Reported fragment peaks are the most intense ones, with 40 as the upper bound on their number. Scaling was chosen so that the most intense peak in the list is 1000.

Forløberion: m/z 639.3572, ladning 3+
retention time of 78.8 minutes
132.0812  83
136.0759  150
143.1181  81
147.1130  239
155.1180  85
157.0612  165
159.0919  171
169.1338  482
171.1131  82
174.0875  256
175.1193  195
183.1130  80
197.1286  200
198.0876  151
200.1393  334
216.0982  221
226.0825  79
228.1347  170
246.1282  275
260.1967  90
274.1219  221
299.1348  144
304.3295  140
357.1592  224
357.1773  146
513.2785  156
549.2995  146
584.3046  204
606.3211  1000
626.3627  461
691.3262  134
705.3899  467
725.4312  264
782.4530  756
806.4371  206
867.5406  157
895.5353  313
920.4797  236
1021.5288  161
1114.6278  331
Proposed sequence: DRGALIVGITNTVGSSISR
Posterior probability: 99%
Alternatives: n/a
Molecular formula: C80H142N26O28
Mass error: +0.6 ppm
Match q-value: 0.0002
Observed mass: 1915.050 Da
Stretches of unproven order: D1-L5, S15-S18
Peak labels: 606.32 y6, 782.45 b8, 705.39 y7, 626.36 b6, 895.54 b9, 725.43 b7, 920.48 y9, 216.10 int TN, 806.44 y8, 175.12 y1, 1021.53 y10, 867.54 a9, 513.28 b5, 198.09 int TN-H2O, 549.30 y5, 171.11 int GI, 143.12 int GI-CO

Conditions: Digest: trypsin. Measurements were performed with Q Exactive as the instrument.